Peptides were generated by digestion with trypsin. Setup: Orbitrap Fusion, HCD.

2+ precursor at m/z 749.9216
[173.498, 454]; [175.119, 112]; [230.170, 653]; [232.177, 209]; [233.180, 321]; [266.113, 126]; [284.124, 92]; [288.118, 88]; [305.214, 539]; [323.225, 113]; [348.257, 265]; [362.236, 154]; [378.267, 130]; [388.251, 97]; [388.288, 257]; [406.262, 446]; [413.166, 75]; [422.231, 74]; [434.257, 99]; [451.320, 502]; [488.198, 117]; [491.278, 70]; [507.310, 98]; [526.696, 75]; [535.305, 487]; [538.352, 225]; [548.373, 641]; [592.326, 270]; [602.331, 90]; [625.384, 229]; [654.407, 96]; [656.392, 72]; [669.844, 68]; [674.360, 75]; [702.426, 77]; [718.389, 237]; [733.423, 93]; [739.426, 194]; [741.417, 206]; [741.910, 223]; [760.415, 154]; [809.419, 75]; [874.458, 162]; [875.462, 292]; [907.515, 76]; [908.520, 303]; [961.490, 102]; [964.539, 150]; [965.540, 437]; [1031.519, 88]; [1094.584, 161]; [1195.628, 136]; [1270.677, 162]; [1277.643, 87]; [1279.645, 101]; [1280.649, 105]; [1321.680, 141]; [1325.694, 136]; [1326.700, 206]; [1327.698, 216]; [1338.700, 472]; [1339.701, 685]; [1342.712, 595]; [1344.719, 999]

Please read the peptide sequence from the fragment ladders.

Precursor (2+) at m/z 749.9216: neutral mass 1497.829 Da.

For the y series, read from the C-terminus and start from water plus a proton (19.018):
y1 451.320: +432.302 = K(+304.21)
y2 538.352: +87.032 = S
y3 625.384: +87.032 = S
y4 739.426: +114.042 = N
y6 907.515: +168.089 = a mass that would fit A + P
y7 964.539: +57.024 = G
Between the last y ion and the whole peptide (MH+): 534.30 = a mass that would fit E + T, or M + V, after taking off the terminal +304.21

The b series goes from the N-terminus, and its starting value is a proton (1.007):
b1 406.262: +405.255 = T with the terminal +304.21
b2 535.305: +129.043 = E
b3 592.326: +57.021 = G
b5 760.415: +168.089 = a mass that would fit A + P
b6 874.458: +114.043 = N
b7 961.490: +87.032 = S
How far from the last b ion to MH+ minus water? 519.34 = a mass that would fit K(+304.21) + S

These singly charged ions give only part of the sequence: (+304.21)-TEG[gap 168.089]NSSK(+304.21).

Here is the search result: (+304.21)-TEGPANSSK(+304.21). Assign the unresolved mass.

- PA: calculated 168.090, observed 168.089
Its calculated mass is 1497.828 Da, and the precursor gives 1497.829.

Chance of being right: 99%
Ion assignments:
- 266.113: EGP-H2O internal
- 284.124: EGP internal
- 305.214: tag ion
- 378.267: a1
- 406.262: b1
- 451.320: y1
- 507.310: a2
- 535.305: b2
- 538.352: y2
- 592.326: b3
- 625.384: y3
- 739.426: y4
- 760.415: b5
- 874.458: b6
- 907.515: y6
- 961.490: b7
- 964.539: y7